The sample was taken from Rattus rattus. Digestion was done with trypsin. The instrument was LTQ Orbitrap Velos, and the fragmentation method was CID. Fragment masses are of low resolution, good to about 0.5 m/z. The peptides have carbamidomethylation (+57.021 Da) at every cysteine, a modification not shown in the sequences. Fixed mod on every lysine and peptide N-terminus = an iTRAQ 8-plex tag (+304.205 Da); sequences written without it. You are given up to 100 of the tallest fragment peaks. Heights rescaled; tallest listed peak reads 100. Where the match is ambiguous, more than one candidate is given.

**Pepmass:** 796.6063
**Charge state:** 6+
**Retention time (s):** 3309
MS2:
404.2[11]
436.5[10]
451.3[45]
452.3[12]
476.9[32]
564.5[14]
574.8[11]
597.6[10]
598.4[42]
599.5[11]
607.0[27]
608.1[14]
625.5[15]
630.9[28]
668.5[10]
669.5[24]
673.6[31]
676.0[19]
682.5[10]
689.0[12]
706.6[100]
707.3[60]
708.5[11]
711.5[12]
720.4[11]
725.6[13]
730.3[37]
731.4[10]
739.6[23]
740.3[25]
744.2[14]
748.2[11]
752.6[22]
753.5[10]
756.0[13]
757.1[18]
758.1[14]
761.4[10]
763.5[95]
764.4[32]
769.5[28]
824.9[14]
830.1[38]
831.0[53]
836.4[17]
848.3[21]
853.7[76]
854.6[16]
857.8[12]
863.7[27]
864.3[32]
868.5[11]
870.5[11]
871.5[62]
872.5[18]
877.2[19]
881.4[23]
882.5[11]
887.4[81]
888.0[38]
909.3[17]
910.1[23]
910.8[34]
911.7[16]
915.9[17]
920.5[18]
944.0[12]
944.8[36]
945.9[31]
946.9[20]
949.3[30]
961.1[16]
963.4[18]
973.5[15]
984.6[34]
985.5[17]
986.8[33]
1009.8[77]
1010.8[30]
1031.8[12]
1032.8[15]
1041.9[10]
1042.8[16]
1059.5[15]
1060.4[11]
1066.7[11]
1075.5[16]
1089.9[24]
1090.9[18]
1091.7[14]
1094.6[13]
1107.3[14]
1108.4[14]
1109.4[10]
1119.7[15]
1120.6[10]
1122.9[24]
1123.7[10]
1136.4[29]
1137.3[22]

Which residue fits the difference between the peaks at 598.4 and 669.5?
Observed difference: 71.1. Matching residue: alanine (A). Residue mass: 71.0.

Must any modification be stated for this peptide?
Yes. Reportable: oxidation on M33.

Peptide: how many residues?
34 residues.

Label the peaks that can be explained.
451.3 -> y1; 598.4 -> y2; 669.5 -> y3; 871.5 -> y5; 984.6 -> y6; 476.9 -> b3++; 853.7 -> b10++; 1009.8 -> b13++; 452.3 -> y1 13C; 599.5 -> y2 13C; 872.5 -> y5 13C; 985.5 -> y6 13C

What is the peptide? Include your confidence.
QSKPVTTPEEIAQVATISANGDKDIGNIISDAM[+15.9949]K
P(correct): 99%
Alternatives: none in contention

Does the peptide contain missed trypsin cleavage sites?
Uncut after K23; total 1.

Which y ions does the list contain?
y1, y2, y3, y5 and y6.